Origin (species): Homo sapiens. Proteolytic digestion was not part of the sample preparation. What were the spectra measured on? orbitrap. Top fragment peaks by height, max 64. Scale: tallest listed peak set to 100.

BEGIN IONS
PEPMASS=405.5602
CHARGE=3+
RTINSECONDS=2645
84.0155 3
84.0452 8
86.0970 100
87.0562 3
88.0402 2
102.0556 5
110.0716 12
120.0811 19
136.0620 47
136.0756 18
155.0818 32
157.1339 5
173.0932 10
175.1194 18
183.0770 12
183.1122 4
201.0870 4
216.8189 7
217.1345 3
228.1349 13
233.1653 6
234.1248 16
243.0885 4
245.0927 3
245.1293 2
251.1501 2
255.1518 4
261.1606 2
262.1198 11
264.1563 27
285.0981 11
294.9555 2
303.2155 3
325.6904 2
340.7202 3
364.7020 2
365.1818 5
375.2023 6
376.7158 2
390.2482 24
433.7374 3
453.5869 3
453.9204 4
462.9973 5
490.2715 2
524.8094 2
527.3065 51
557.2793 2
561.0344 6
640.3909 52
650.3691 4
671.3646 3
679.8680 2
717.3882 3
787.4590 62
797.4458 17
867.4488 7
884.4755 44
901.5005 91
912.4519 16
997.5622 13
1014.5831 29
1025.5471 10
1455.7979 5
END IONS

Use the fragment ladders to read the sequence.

The precursor at m/z 405.5602 with charge 3+ has a neutral mass of 1213.659 Da.

y ladder from the C-terminus, baseline water + proton = 19.018:
y1 175.1194: +156.1016 = R
y2 303.2155: +128.0961 = K
y3 390.2482: +87.0327 = S
y4 527.3065: +137.0583 = H
y5 640.3909: +113.0844 = L/I
y6 787.4590: +147.0681 = F
y7 901.5005: +114.0415 = N
y8 1014.5831: +113.0826 = L/I
Mass difference, last y ion to MH+: 200.08 = a gap, perhaps A + E

b ladder from the N-terminus, baseline proton = 1.007:
b2 201.0870: +200.0797 = a gap, perhaps A + E, or C + P
b? 912.4519: +711.3649 = an unread stretch
End of the b ladder to MH+ - H2O: 284.20 = a gap, perhaps K + R

Together the steps give [200.0797]LNFLHSKR, with each open stretch written as its mass. L = Leu or Ile.

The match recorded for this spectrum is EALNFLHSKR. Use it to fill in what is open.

The gap of 200.0797 is EA, calculated 200.080.
The whole peptide comes to 1213.657 Da, against 1213.659 measured.

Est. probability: 99%
Ions assigned: 84.0452 -> imm E-18 | 86.0970 -> imm L/I | 87.0562 -> imm N | 102.0556 -> a1 | 110.0716 -> imm H | 120.0811 -> imm F | 173.0932 -> a2 | 175.1194 -> y1 | 183.0770 -> b2-18 | 201.0870 -> b2 | 228.1349 -> LN internal | 233.1653 -> FL-28 internal | 234.1248 -> NF-28 internal | 251.1501 -> LH internal | 255.1518 -> y4-18^2 | 261.1606 -> FL internal | 262.1198 -> NF internal | 264.1563 -> y4^2 | 303.2155 -> y2 | 375.2023 -> LNF internal | 390.2482 -> y3 | 527.3065 -> y4 | 557.2793 -> b5-18 | 640.3909 -> y5 | 787.4590 -> y6 | 884.4755 -> y7-17 | 901.5005 -> y7 | 912.4519 -> b8 | 997.5622 -> y8-17 | 1014.5831 -> y8